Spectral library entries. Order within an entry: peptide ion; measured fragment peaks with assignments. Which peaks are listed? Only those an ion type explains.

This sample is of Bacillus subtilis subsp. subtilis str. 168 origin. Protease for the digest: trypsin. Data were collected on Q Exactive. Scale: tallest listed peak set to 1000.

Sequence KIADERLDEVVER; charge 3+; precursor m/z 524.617
101.108|57 a1+
102.055|123 immonium E
112.087|105 immonium R-NH3
175.119|1000 y1+
304.160|50 y2+
428.249|55 b4+
631.337|138 y5+
1144.594|874 y9+
1330.653|532 y11+
1443.736|464 y12+
Posterior probability: 99%

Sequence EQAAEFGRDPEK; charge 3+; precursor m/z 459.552
102.055|337 a1+
120.081|233 immonium F
129.102|943 y1-H2O+
130.086|643 y1-NH3+
147.113|1000 y1+
187.109|96 y3++
240.097|775 b2-H2O+
258.144|163 y2-H2O+
276.157|60 y2+
311.134|312 b3-H2O+
373.208|840 y3+
424.717|86 y7++
480.228|76 y8-H2O++
489.238|84 y8++
524.755|68 y9++
676.305|128 b6+
701.354|100 y6+
848.424|161 y7+
Posterior probability: 99%

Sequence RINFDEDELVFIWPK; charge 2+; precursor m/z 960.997
120.081|336 immonium F
129.103|156 y1-H2O+
130.086|49 y1-NH3+
147.113|203 y1+
159.092|452 immonium W
226.155|156 y2-H2O+
233.165|26 FI-CO internal
244.166|1000 y2+
245.076|19 DE internal
256.144|19 WP-CO internal
261.159|11 FI internal
284.141|12 WP internal
412.236|11 y3-H2O+
413.218|45 y3-NH3+
430.245|307 y3+
510.224|30 b8++
543.328|21 y4+
646.331|69 b5+
689.833|19 b11++
890.397|88 b7+
1019.439|133 b8+
1132.530|312 b9+
1231.598|359 b10+
1350.661|43 a11+
1378.666|300 b11+
1463.745|86 a12+
1491.746|377 b12+
1649.833|167 a13+
1677.829|325 b13+
Posterior probability: 99%

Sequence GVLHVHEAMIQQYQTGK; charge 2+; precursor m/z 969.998
101.071|112 immonium Q
110.072|778 immonium H
129.102|200 a2+
130.087|81 y1-NH3+
136.076|133 immonium Y
147.112|205 y1+
186.125|129 y2-H2O+
204.134|286 y2+
209.139|150 HV-CO internal
237.135|264 HV internal
242.151|68 IQ internal
251.150|107 LH internal
292.131|138 QY internal
305.184|611 y3+
379.245|356 a4+
407.240|1000 b4+
415.230|186 y4-H2O+
416.213|179 y4-NH3+
433.240|202 y4+
478.313|346 a5+
506.309|888 b5+
596.304|198 y5+
643.364|160 b6+
672.354|90 b12++
724.355|138 y6+
772.411|214 b7+
835.394|177 y14++
843.438|199 b8+
852.417|143 y7+
965.509|79 y8+
974.479|364 b9+
1087.568|306 b10+
1096.543|76 y9+
1167.581|177 y10+
1215.612|174 b11+
1343.690|79 b12+
1433.694|649 y12+
1506.750|147 b13+
1532.751|124 y13+
Posterior probability: 99%

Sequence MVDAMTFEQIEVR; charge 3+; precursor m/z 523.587
101.071|45 immonium Q
102.055|151 immonium E
104.053|261 immonium M
120.081|1000 immonium F
175.119|258 y1+
187.072|40 DA internal
203.121|266 a2+
215.084|32 MT-H2O internal
221.129|37 TF-CO internal
231.115|80 b2+
233.095|31 MT internal
243.134|18 IE internal
249.124|62 TF internal
257.161|43 y2-NH3+
274.187|368 y2+
277.118|34 FE internal
286.140|44 VDA internal
318.112|32 DAM internal
346.144|74 b3+
385.216|24 y3-H2O+
403.230|246 y3+
405.178|17 FEQ internal
417.180|81 b4+
419.156|27 DAMT internal
516.314|257 y4+
548.219|18 b5+
626.364|33 y5-H2O+
627.342|92 y5-NH3+
631.257|33 b6-H2O+
644.375|251 y5+
649.259|20 b6+
755.401|60 y6-H2O+
773.415|136 y6+
920.488|29 y7+
1021.531|45 y8+
Posterior probability: 99%